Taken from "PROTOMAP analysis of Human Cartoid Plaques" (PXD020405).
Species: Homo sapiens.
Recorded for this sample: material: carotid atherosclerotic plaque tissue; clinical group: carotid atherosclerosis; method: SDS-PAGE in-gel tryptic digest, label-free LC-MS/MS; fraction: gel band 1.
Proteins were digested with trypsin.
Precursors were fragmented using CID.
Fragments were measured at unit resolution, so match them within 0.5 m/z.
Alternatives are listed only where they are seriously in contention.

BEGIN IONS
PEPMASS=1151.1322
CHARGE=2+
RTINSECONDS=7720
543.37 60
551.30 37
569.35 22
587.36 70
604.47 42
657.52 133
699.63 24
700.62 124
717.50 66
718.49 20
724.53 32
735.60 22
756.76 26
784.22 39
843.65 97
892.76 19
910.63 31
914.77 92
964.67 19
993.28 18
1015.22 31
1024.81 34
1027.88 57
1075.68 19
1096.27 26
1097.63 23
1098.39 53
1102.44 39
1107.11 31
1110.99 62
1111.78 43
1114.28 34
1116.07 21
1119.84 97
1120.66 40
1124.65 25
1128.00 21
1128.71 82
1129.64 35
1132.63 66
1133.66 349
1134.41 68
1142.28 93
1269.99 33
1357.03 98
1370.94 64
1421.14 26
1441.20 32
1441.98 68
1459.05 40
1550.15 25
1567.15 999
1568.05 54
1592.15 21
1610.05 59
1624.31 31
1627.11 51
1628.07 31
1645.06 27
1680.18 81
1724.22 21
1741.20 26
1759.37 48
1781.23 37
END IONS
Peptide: [+57.0215]-QSTFTLPLSNQLASVNPSLVK (confidence 0.65); else another sequence or form (confidence 0.35)
Observed mass: 2300.250 Da
Peak labels: 543.37 -> y5, 604.47 -> b5-H2O, 657.52 -> y6, 717.50 -> b6-H2O, 735.60 -> b6, 756.76 -> y7, 784.22 -> y15 2+, 843.65 -> y8, 914.77 -> y9, 1027.88 -> y10, 1128.71 -> b10-H2O, 1142.28 -> prec-H2O 2+, 1269.99 -> y12, 1357.03 -> y13, 1370.94 -> b12-NH3, 1441.98 -> b13-NH3, 1459.05 -> b13, 1550.15 -> y15-NH3, 1567.15 -> y15, 1568.05 -> y15 M+1, 1627.11 -> b15-H2O, 1645.06 -> b15, 1680.18 -> y16, 1741.20 -> b16-H2O, 1781.23 -> y17